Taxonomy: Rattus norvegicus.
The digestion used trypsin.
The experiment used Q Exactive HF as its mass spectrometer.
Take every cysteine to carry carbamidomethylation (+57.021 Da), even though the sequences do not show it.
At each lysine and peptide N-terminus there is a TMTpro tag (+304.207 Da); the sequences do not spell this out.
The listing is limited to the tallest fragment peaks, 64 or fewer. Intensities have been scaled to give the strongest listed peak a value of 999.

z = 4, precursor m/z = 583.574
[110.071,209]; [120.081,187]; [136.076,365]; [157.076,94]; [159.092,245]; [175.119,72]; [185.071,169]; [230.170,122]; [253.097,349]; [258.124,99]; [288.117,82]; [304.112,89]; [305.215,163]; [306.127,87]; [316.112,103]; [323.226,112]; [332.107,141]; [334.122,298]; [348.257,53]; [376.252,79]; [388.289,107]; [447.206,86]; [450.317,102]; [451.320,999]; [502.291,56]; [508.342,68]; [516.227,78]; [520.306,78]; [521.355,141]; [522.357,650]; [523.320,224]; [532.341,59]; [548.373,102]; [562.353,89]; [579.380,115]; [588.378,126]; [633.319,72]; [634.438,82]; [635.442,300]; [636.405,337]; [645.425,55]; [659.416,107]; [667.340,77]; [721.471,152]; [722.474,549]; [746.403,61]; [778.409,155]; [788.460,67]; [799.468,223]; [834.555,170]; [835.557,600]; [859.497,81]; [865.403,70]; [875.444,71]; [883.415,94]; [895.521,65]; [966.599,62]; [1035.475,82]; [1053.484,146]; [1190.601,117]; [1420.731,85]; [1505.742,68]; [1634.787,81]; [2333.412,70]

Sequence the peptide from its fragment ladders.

A neutral mass of 2330.267 Da follows from the precursor at m/z 583.574 with charge 4+.

y series, C-terminal residue first, counted from water plus a proton (19.018):
y1 451.320: +432.302 = K(+304.21)
y2 588.378: +137.058 = H
y3 659.416: +71.038 = A
y4 788.460: +129.044 = E
y5 859.497: +71.037 = A
From the final y ion to the full peptide (MH+): 1471.78 = a stretch that the mass alone does not identify

b fragments, read from the N-terminus, starting with one proton (1.007):
b1 376.252: +375.245 = A with the terminal +304.21
b2 523.320: +147.068 = F
b3 636.405: +113.085 = L/I
b4 799.468: +163.063 = Y

Joining the ladders at b 799.468 and y 859.497: 673.32 = a stretch that the mass alone does not identify

Putting the steps together: AFLY[gap 673.32]AEAHK. This is not a full sequence. L = Leu or Ile.

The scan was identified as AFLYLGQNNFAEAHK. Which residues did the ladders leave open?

- LGQNNF: calculated 673.318, observed 673.32
The peptide's calculated mass is 2330.267 Da.

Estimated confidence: very strong, 99%
Marked peaks:
* 110.071 = imm(H)
* 120.081 = imm(F)
* 136.076 = imm(Y)
* 305.215 = tag ion
* 348.257 = a1
* 376.252 = b1
* 451.320 = y1
* 523.320 = b2
* 588.378 = y2
* 636.405 = b3
* 659.416 = y3
* 788.460 = y4
* 799.468 = b4
* 859.497 = y5